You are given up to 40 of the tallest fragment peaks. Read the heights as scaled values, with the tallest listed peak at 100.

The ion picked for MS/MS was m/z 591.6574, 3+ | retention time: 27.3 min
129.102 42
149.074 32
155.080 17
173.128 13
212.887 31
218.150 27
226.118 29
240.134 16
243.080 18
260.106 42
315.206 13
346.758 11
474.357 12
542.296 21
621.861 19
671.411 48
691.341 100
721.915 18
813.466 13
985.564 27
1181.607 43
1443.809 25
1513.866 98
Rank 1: MQASIEKGGSLPKVEAK (90%)
Formula: C76H133N21O25S; Monoisotopic mass: 1771.9502 Da; Precursor mass error: +0.1 ppm; Cleavages seen: 6 of 16; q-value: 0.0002
Marked peaks: {"y1-H2O": 129.102, "y2": 218.150, "b2-NH3": 243.080, "b2": 260.106, "y12²⁺": 621.861, "y6": 671.411, "y14²⁺": 721.915, "y10": 985.564, "b12-H2O": 1181.607, "y15": 1513.866}

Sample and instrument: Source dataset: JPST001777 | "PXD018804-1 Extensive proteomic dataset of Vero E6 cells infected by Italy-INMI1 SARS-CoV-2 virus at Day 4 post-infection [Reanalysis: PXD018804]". Proteomic profiling of Vero E6 cells infected with the SARS-CoV-2 isolate Italy-INMI1, aimed at defining viral peptides suitable for detection. Cells were harvested 4 days after infection at a multiplicity of infection of 0.01. Infected Vero E6 cell proteins digested and analysed by shotgun LC-MS/MS on a Q Exactive HF; data reprocessed with MaxQuant. Recorded for this sample: organism: Chlorocebus sabaeus and SARS-CoV-2; strain: Vero E6 cells; virus isolate Italy-INMI1; material: cells; treatment: SARS-CoV-2 infection; dose: multiplicity of infection 0.01; time: 4 days post-infection. Protein cleavage by trypsin. MS used: Q Exactive HF.